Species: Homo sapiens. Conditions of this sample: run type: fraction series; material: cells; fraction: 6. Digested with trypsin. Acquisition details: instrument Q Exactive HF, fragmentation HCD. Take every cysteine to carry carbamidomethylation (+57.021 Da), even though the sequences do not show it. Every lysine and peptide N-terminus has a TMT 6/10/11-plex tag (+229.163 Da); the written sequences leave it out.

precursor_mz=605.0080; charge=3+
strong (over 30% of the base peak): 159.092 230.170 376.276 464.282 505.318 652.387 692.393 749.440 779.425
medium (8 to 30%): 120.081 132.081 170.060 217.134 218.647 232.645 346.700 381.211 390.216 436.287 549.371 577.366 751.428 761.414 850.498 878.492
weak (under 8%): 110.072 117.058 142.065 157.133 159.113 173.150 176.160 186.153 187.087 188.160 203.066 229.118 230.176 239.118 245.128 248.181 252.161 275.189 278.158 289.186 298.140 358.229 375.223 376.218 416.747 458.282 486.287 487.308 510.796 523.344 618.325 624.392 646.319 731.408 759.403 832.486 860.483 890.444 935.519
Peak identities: y(1) at 376.276; y(2) at 505.318; y(3) at 652.387; y(4) at 749.440; y(4)²⁺ at 375.223; y(5) at 935.519; b(2) at 464.282; b(2)²⁺ at 232.645; b(3) at 577.366; b(3)²⁺ at 289.186; b(4) at 692.393; b(4)²⁺ at 346.700; b(5) at 779.425; b(5)²⁺ at 390.216; b(6) at 878.492; y(2)-H2O at 487.308; b(5)-H2O at 761.414; b(5)-H2O²⁺ at 381.211; b(6)-H2O at 860.483; a(2) at 436.287; a(3) at 549.371; a(5) at 751.428; a(6) at 850.498; int DS at 203.066; int PF-CO at 217.134; int ID at 229.118; int PF at 245.128; immonium H at 110.072; immonium F at 120.081; immonium W at 159.092; cleaved tag at 230.170
Proposed peptides: {"PHIDSVWPFEK": "99%"}
Modified residues: only the fixed ones
Molecular formula: C81[13C]8H131N17[15N]2O21
Precursor error: +2.5 ppm
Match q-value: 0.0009
Source protein: Synaptic vesicle membrane protein VAT-1 homolog (VAT1, Q99536)
Residues: 356-366
Protein's organism: Homo sapiens
Residues the ladder does not order: P1-H2